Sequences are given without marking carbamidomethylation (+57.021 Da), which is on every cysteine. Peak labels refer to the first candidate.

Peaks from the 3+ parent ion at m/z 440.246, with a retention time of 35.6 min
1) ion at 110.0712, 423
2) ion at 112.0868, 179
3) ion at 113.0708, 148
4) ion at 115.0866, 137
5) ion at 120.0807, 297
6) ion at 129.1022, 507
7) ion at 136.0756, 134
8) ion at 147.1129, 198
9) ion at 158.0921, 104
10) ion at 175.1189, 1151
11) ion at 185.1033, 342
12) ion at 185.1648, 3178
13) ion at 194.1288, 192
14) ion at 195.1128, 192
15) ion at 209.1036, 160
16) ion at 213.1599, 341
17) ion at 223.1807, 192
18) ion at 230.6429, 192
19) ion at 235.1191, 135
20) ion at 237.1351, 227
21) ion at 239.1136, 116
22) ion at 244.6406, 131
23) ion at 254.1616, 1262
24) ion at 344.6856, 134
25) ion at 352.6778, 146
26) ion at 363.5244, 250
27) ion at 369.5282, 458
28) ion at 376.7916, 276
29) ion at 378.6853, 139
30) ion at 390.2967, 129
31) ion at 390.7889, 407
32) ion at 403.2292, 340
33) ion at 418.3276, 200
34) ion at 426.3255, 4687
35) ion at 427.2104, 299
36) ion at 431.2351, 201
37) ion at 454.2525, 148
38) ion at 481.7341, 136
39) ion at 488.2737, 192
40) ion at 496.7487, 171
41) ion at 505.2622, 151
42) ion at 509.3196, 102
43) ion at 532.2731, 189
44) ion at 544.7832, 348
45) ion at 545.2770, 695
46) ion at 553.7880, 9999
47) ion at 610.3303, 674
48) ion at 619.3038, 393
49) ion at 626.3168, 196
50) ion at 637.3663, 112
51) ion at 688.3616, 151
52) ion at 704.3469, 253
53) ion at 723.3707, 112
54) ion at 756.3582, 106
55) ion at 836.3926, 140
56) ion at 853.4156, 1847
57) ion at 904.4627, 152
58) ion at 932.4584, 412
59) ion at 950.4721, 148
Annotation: 175.1189 (y(1)) | 403.2292 (y(3)) | 532.2731 (y(4)) | 619.3038 (y(5)) | 756.3582 (y(6)) | 378.6853 (y(6)^2+) | 853.4156 (y(7)) | 427.2104 (y(7)^2+) | 505.2622 (y(8)^2+) | 553.7880 (y(9)^2+) | 369.5282 (y(9)^3+) | 610.3303 (y(10)^2+) | 213.1599 (b(2)) | 158.0921 (y(1)-NH3) | 836.3926 (y(7)-NH3) | 496.7487 (y(8)-NH3^2+) | 544.7832 (y(9)-H2O^2+) | 545.2770 (y(9)-NH3^2+) | 185.1648 (a(2)) | 235.1191 (int. PH) | 254.1616 (int. PR) | 488.2737 (int. PRPH) | 704.3469 (int. PRPHSE) | 110.0712 (immonium H) | 112.0868 (immonium R-NH3)
Call: VIPRPHSEVER (confidence 0.99)
Mods: none
Molecular formula: C57H95N19O17
Calculated mass: 1317.7153 Da
Matched intensity: 67%
Bonds covered: 9 of 10
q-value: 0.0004
Termini: one end was not made by the enzyme

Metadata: The peptides come from proteins digested with trypsin. Acquired on Orbitrap Exploris 480 with HCD.